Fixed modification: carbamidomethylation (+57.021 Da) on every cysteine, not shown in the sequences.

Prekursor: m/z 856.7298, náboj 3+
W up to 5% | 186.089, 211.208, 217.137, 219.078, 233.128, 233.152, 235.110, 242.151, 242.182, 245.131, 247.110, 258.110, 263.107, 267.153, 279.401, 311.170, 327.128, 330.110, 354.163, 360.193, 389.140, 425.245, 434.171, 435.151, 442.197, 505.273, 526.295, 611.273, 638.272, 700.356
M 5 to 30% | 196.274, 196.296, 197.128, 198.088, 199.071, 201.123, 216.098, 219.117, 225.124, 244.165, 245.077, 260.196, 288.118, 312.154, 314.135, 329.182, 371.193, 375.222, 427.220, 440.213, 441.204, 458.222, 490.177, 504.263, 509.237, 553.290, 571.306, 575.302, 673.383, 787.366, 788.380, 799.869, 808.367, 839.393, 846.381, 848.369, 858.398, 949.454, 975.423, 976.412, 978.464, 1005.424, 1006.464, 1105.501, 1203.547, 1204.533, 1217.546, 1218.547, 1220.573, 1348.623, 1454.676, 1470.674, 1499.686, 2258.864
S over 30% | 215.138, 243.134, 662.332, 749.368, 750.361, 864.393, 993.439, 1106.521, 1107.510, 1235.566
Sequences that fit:
* IEQSLSEAM(ox)SQLEIEDSSAEDLK, probability 90%
Modified residues: oxidation on M9
Chemical formula: C105H174N26O46S
Theoretical neutral mass: 2567.1796 Da
Error: -4.7 ppm
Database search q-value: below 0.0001
Measured neutral mass: 2567.168 Da
Order not shown by the fragments: I1-E2, S6-Q11, L22-K23
Peaks accounted for:
m/z 198.088: internal-QS-H2O
m/z 201.123: internal-SL
m/z 215.138: a2
m/z 216.098: internal-QS
m/z 219.078: internal-AM(ox)
m/z 225.124: b2-H2O
m/z 242.151: internal-QL
m/z 243.134: b2
m/z 245.077: internal-ED
m/z 258.110: internal-EQ
m/z 260.196: y2
m/z 288.118: internal-SEA
m/z 311.170: internal-QSL-H2O
m/z 329.182: internal-QSL
m/z 354.163: b3-NH3
m/z 371.193: b3
m/z 375.222: y3
m/z 434.171: internal-AM(ox)SQ
m/z 435.151: internal-SEAM(ox)
m/z 440.213: b4-H2O
m/z 441.204: b4-NH3
m/z 458.222: b4
m/z 504.263: y4
m/z 553.290: b5-H2O
m/z 571.306: b5
m/z 575.302: y5
m/z 662.332: y6
m/z 749.368: y7
m/z 846.381: y8-H2O
m/z 864.393: y8
m/z 975.423: y9-H2O
m/z 976.412: y9-NH3
m/z 993.439: y9
m/z 1106.521: y10
m/z 1217.546: y11-H2O
m/z 1218.547: y11-NH3
m/z 1235.566: y11
m/z 1348.623: y12

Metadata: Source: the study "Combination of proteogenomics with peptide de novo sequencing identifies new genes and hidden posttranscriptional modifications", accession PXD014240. The biological source of the sample is Sordaria macrospora. Sample details: strain: R19027 (wild type); genotype: wild type; genome: PRJNA391581; material: mycelium; time: 7 days; medium: BMM liquid medium; method: trypsin digestion, pH 8. Proteolytic enzyme: trypsin.